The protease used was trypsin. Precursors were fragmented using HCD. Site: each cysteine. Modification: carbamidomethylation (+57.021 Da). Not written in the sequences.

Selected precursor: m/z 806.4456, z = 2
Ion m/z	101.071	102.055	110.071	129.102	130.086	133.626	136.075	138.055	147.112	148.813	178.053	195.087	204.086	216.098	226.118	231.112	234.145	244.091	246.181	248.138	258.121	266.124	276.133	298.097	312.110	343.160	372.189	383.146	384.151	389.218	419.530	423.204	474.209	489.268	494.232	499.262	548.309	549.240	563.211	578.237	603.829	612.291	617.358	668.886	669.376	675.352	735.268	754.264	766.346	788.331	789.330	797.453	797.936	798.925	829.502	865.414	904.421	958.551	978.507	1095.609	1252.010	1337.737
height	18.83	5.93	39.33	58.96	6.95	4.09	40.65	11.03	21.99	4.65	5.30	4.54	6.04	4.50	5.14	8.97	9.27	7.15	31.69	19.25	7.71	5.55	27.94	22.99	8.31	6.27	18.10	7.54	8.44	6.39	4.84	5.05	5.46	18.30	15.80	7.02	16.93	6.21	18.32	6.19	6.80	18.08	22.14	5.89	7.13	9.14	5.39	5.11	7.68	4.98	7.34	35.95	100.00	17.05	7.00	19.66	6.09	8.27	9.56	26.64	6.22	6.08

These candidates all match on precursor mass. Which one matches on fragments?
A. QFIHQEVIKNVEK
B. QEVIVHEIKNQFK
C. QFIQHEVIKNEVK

Option C, QFIQHEVIKNEVK. Counting the matched b and y ions gives 8 for A, 1 for B and 11 for C.

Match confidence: 99%
Fragment ions: 797.94 [prec-NH3^2] | 129.10 [y1-H2O] | 110.07 [Imm-H] | 246.18 [y2] | 276.13 [b2] | 1095.61 [y9] | 617.36 [y5] | 147.11 [y1] | 865.41 [b7-NH3] | 248.14 [a2] | 101.07 [a1] | 489.27 [y4] | 372.19 [b3-NH3] | 548.31 [y9^2] | 494.23 [int(QHEV)] | 978.51 [b8-NH3] | 675.35 [b11-NH3^2] | 958.55 [y8] | 258.12 [b2-H2O] | 766.35 [b6-NH3] | 244.09 [int(NE)] | 499.26 [b4-H2O] | 829.50 [y7] | 130.09 [y1-NH3] | 603.83 [y10-NH3^2] | 389.22 [b3] | 343.16 [int(NEV)] | 102.06 [Imm-E] | 668.89 [y11^2] | 266.12 [int(QH)] | 216.10 [int(NE-CO)]